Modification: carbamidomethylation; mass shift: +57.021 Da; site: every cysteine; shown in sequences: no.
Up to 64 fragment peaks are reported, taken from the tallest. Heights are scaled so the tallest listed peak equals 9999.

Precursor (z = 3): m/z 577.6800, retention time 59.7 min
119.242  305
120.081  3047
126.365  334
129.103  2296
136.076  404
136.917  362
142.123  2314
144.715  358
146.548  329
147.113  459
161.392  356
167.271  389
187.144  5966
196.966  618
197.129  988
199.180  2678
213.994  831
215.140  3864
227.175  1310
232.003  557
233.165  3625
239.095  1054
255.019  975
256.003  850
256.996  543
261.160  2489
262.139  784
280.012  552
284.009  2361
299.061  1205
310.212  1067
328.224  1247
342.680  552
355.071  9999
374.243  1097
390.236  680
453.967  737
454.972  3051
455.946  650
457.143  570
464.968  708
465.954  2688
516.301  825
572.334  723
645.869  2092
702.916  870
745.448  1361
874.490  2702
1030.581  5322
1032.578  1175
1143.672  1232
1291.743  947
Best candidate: ITLIFLGVELEIKDK - almost certain
Modified residues: none | Calculated monoisotopic mass: 1730.0230 Da | Precursor error: -2.8 ppm | Share of listed intensity explained: 42% | Bond coverage: 10 of 14 | Measured neutral mass: 1730.018 Da
Fragment annotation: F immonium at 120.081 | y1-H2O at 129.103 | y1 at 147.113 | a2 at 187.144 | b2-H2O at 197.129 | b2 at 215.140 | y2 at 262.139 | b3-H2O at 310.212 | b3 at 328.224 | internal LIF at 374.243 | y3 at 390.236 | y10^2 at 572.334 | y11^2 at 645.869 | y6 at 745.448 | y7 at 874.490 | y9 at 1030.581 | y10 at 1143.672

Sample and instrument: The analysed material came from Homo sapiens. Peptides were generated by digestion with trypsin. Which fragmentation method? HCD.